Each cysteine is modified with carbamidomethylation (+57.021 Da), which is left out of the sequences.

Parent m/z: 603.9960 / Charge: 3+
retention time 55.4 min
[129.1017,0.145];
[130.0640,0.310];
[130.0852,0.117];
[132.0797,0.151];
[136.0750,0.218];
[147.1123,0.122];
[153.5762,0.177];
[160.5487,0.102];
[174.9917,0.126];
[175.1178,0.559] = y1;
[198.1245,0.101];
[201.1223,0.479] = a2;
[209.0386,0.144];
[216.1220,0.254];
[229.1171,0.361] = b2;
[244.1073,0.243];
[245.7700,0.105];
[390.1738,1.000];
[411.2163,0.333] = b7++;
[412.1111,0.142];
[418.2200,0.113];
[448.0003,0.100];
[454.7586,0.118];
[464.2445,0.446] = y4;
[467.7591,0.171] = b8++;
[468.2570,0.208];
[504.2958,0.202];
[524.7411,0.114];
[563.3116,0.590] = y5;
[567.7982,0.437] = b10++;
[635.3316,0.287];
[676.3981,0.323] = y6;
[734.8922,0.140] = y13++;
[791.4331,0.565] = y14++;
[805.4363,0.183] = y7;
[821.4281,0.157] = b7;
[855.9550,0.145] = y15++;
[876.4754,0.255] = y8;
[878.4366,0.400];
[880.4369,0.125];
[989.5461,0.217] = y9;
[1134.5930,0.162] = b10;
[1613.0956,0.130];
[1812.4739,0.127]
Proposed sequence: VELGRHELAEIVSTTR - 99%
PTMs: none | Precursor error: -4.6 ppm | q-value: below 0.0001 | Protein match: Protein HflC (hflC, A0A0K2GHW4) | Residues: 126-141

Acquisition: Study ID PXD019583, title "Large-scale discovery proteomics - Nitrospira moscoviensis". Species of origin: Nitrospira moscoviensis. The sample: run type: fraction series; strain: M-1; genome: NZ_CP011801.1; material: cells; medium: NOB mineral salts medium with nitrite; setting: membrane bioreactor, steady state; extract: soluble protein fraction, high pH reversed-phase fractionated; fraction: high pH fraction 8. Proteins were cut into peptides with trypsin. Tandem mass spectra were obtained on Q Exactive.